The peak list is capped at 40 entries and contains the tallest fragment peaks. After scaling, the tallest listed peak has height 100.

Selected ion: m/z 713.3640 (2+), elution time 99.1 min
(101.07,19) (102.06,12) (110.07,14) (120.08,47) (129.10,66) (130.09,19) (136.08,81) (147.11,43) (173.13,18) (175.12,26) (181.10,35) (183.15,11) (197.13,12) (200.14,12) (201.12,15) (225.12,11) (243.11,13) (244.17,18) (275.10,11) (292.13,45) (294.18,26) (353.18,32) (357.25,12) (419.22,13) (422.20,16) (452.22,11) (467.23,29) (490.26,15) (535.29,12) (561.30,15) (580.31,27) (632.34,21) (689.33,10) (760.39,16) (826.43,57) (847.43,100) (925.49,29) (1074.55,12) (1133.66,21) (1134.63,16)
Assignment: LSDGQVGGFINYR (90%)
PTMs: none | Elemental formula: C63H96N18O20 | Monoisotopic mass: 1424.7048 Da | Error: +6.0 ppm | Bonds covered: 5 of 12 | Taxon: Mus musculus | Residues the ladder does not order: L1-S2, D3-Q5, G7-I10, N11-Y12
Annotated peaks: 175.12 y1, 452.22 y3, 826.43 y7, 925.49 y8, 201.12 b2, 173.13 a2, 101.07 imm(Q), 120.08 imm(F), 136.08 imm(Y)

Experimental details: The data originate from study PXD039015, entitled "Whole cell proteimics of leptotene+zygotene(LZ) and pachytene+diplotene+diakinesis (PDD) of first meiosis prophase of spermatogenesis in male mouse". The sample under study is from Mus musculus. The digesting enzyme was trypsin. Fragmentation by HCD; spectra measured on Q Exactive Plus.